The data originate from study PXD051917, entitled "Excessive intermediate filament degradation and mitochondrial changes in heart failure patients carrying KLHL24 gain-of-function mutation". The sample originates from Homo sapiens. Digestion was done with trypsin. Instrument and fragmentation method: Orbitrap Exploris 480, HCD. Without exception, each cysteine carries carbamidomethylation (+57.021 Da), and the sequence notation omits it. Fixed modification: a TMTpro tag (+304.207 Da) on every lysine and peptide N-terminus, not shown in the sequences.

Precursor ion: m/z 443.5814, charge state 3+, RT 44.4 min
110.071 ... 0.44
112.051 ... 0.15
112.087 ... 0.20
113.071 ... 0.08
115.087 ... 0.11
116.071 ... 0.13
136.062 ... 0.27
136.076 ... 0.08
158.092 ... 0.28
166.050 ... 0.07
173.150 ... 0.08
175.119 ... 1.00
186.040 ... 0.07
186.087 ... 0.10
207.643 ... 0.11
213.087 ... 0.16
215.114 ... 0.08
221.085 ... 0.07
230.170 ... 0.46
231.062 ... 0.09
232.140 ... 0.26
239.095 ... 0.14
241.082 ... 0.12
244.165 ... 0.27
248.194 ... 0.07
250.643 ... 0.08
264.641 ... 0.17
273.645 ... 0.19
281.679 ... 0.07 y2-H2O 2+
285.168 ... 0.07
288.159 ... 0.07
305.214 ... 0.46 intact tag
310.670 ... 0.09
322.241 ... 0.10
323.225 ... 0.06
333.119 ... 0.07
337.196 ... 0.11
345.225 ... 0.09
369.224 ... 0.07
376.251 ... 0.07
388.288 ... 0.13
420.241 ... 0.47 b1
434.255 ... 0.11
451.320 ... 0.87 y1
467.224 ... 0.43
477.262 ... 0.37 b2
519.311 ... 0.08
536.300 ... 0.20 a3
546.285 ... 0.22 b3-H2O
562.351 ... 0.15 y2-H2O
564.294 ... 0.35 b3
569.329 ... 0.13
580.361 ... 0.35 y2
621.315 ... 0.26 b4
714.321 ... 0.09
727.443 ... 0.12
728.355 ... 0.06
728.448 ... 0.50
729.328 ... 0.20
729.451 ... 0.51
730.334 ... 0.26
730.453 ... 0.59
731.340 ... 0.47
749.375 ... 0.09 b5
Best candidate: DGSGQEK (confidence 0.99)
Organism: Homo sapiens
Precursor neutral mass: 1327.722 Da
Stretches of unproven order: none